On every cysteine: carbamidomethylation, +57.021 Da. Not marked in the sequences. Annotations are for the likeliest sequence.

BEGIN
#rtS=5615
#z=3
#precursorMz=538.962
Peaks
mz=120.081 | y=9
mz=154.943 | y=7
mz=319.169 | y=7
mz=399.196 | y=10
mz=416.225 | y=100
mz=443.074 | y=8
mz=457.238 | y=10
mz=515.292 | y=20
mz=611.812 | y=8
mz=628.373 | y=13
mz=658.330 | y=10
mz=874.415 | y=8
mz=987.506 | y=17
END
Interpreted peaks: y3+ at 319.17, y4+ at 416.23, y5+ at 515.29, y6+ at 628.37, b6+ at 658.33, b8+ at 874.42, b9+ at 987.51, y4-NH3+ at 399.20
Plausible peptides:
1. SDTLQITDLLVPGSR [0.90]
Elemental formula: C69H119N19O25; Monoisotopic mass: 1613.8625 Da; Intensity explained: 82%; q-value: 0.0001; Organism: Rattus norvegicus; Observed mass: 1613.864 Da; Order taken from the database: S1-I6, T7-D8, G13-R15

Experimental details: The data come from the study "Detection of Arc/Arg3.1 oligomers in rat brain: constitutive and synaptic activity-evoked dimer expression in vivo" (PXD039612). Species: Rattus norvegicus. Proteolytic enzyme: trypsin. Precursors were fragmented using HCD; instrument: Orbitrap Exploris 480.